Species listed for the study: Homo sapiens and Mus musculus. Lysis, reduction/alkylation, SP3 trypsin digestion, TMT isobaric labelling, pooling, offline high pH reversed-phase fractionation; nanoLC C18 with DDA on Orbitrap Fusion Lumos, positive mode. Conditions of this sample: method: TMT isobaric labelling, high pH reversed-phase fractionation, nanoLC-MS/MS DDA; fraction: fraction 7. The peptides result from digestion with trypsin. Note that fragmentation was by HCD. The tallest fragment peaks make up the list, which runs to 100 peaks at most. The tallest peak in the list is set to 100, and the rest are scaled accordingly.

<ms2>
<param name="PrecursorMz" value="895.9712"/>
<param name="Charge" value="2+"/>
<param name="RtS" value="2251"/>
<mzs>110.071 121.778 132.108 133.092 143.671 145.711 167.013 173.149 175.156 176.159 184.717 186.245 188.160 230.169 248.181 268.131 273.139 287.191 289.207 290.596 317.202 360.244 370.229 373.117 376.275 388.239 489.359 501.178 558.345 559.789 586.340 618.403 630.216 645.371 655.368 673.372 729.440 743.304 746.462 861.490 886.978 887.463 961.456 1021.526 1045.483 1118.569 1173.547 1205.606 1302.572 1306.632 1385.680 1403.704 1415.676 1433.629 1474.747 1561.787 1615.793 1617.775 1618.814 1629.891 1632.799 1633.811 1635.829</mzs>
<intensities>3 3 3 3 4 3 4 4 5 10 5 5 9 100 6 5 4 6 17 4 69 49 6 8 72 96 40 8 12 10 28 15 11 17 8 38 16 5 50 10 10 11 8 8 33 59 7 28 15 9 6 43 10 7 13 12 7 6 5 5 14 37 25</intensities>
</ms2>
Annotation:
- 376.275: y1+
- 489.359: y2+
- 618.403: y3+
- 746.462: y4+
- 861.490: y5+
- 1021.526: y6+
- 1118.569: y7+
- 559.789: y7++
- 1205.606: y8+
- 1403.704: y10+
- 1474.747: y11+
- 317.202: b1+
- 388.239: b2+
- 586.340: b4+
- 673.372: b5+
- 1045.483: b8+
- 1173.547: b9+
- 1302.572: b10+
- 1415.676: b11+
- 729.440: y4-NH3+
- 1385.680: y10-H2O+
- 370.229: b2-H2O+
- 655.368: b5-H2O+
- 289.207: a1+
- 360.244: a2+
- 558.345: a4+
- 887.463: precursor-NH3++
- 373.117: internal-PC(+57.02)D
- 501.178: internal-PC(+57.02)DQ
- 630.216: internal-PC(+57.02)DQE
- 743.304: internal-PC(+57.02)DQEL
- 230.169: intact tag
Possible peptides:
#1 (+229.16)-SAPTSPC(+57.02)DQELK(+229.16) | 0.65
#2 (+229.16)-SAPTSPC(+57.02)DQEIK(+229.16) | 0.35
Measured neutral mass: 1789.928 Da